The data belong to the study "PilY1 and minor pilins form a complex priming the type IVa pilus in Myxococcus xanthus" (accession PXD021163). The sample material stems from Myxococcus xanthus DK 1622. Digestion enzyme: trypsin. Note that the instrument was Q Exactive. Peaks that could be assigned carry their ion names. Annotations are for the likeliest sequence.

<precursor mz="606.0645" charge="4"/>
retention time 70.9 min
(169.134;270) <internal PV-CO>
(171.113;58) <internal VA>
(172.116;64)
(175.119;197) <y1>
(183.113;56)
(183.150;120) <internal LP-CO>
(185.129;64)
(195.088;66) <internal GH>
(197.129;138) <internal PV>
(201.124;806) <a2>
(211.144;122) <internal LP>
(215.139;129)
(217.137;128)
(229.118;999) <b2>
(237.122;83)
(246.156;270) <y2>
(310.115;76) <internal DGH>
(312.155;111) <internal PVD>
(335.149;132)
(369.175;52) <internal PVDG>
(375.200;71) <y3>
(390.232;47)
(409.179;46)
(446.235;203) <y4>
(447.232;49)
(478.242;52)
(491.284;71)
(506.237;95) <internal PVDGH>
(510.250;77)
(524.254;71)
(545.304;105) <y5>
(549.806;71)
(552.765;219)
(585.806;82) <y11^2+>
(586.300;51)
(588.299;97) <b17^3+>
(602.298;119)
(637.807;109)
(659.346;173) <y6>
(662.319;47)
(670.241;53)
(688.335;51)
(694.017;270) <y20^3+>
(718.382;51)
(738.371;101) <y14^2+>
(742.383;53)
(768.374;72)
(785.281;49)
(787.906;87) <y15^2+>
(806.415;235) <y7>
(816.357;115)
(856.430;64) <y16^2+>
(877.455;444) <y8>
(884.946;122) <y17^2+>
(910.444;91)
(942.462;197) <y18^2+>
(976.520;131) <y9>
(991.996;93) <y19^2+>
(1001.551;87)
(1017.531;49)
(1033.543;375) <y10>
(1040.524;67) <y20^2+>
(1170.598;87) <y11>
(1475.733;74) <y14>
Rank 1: VELPVDGHVGTFHGVAFNVAEAR
Confidence: 99%
Modified residues: none | Elemental formula: C109H165N31O32 | Theoretical neutral mass: 2420.2237 Da | Error: +2.1 ppm | Protein match: P/Homo B domain-containing protein (MXAN_2851, Q1D8G1) | Protein positions: 187-209